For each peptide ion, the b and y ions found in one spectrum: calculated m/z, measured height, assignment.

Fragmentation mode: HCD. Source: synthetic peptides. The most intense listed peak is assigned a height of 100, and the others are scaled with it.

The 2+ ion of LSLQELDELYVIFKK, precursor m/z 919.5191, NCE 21
147.113|6 [y1]
275.208|14 [y2]
422.276|74 [y3]
442.266|32 [b4]
535.360|67 [y4]
571.309|37 [b5]
634.429|12 [y5]
684.393|36 [b6]
762.919|49 [y12(2+)]
797.492|36 [y6]
799.420|51 [b7]
819.461|100 [y13(2+)]
862.977|38 [y14(2+)]
928.462|12 [b8]
1039.619|65 [y8]
1041.546|13 [b9]
1154.646|85 [y9]
1204.610|13 [b10]
1267.730|40 [y10]
1396.772|42 [y11]
1416.762|11 [b12]
1524.831|8 [y12]

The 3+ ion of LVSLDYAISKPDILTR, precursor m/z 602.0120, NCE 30
175.119|10 [y1]
213.160|24 [b2]
276.167|3 [y2]
300.192|5 [b3]
465.274|3 [y8(2+)]
502.335|8 [y4]
521.816|3 [y9(2+)]
557.335|8 [y10(2+)]
638.867|16 [y11(2+)]
696.380|26 [y12(2+)]
714.414|28 [y6]
752.922|13 [y13(2+)]
796.438|100 [y14(2+)]
842.509|9 [y7]
845.972|16 [y15(2+)]
929.541|23 [y8]
1042.625|11 [y9]
1113.663|8 [y10]

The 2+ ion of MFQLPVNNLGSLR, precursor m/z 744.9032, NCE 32
175.119|6 [y1]
279.116|9 [b2]
288.203|1 [y2]
375.235|1 [y3]
407.175|31 [b3]
432.257|3 [y4]
485.277|8 [y9(2+)]
520.259|3 [b4]
541.819|2 [y10(2+)]
545.341|1 [y5]
659.383|3 [y6]
773.426|7 [y7]
872.495|4 [y8]
969.548|100 [y9]
1082.632|15 [y10]
1210.690|5 [y11]

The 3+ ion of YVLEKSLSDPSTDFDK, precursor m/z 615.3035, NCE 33
147.113|35 [y1]
262.140|20 [y2]
263.139|47 [b2]
376.223|7 [b3]
405.187|46 [y7(2+)]
409.208|25 [y3]
524.235|14 [y4]
625.283|21 [y5]
670.322|37 [y12(2+)]
712.315|41 [y6]
734.844|7 [y13(2+)]
791.386|34 [y14(2+)]
791.885|22 [b14(2+)]
809.368|100 [y7]
840.920|9 [y15(2+)]
924.395|10 [y8]
1035.536|7 [b9]
1124.511|17 [y10]
1211.543|28 [y11]

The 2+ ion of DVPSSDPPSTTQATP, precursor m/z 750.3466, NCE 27
116.071|100 [y1]
215.103|12 [b2]
217.118|48 [y2]
601.246|12 [b6]
698.299|4 [b7]
802.394|3 [y8]
899.447|81 [y9]
983.432|5 [b10]
1084.479|4 [b11]
1212.538|5 [b12]
1283.575|16 [b13]
1285.591|5 [y13]
1384.623|24 [b14]
1384.659|24 [y14]